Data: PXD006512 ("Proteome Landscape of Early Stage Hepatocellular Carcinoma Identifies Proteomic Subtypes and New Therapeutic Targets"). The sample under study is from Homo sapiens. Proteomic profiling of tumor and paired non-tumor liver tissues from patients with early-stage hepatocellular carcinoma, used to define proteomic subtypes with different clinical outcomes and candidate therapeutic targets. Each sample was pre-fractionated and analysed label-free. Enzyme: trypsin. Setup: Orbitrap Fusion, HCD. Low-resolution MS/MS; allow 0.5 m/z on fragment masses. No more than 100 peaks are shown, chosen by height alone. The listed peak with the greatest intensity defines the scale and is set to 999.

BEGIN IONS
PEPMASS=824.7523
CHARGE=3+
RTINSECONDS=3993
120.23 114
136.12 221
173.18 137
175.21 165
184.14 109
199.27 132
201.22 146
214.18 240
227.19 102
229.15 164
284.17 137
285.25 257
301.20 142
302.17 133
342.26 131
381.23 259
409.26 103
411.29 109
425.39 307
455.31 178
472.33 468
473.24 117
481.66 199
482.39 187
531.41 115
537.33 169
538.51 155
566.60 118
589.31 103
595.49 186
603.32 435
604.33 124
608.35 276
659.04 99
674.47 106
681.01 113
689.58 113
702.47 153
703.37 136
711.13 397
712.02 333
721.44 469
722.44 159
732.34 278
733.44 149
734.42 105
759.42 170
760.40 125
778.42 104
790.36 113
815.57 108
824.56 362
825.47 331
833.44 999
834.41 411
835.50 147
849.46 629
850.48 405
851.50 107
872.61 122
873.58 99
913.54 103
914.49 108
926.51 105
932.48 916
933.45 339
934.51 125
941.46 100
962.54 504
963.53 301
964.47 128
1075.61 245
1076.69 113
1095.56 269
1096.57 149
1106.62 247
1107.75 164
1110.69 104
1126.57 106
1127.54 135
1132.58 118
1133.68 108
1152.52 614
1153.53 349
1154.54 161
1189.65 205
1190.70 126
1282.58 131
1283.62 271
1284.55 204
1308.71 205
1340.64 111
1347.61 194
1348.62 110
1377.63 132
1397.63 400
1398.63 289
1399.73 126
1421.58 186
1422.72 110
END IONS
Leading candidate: AISHQAIQILGGMGYVTEMPAER (99%)
Mass error: +2.0 ppm; Explained intensity: 57%; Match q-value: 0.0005; Peptide ends: one end was not made by the enzyme; Residues the ladder does not order: A1-H4, P20-E22
Fragment annotation: 175.21 y1; 472.33 y4; 603.32 y5; 732.34 y6; 833.44 y7; 932.48 y8; 1095.56 y9; 1152.52 y10; 1283.62 y11; 1340.64 y12; 1397.63 y13; 409.26 b4; 537.33 b5; 608.35 b6; 721.44 b7; 849.46 b8; 425.39 b8++; 962.54 b9; 1075.61 b10; 1132.58 b11; 1189.65 b12; 595.49 b12++; 689.58 b14++; 914.49 y8-H2O; 926.51 b18-H2O++; 381.23 a4; 136.12 Y immonium; 473.24 y4 iso1; 604.33 y5 iso1; 722.44 b7 iso1; 733.44 y6 iso1; 834.41 y7 iso1; 850.48 b8 iso1; 933.45 y8 iso1; 963.53 b9 iso1; 1076.69 b10 iso1; 1096.57 y9 iso1; 1153.53 y10 iso1; 1190.70 b12 iso1; 1284.55 y11 iso1; 1398.63 y13 iso1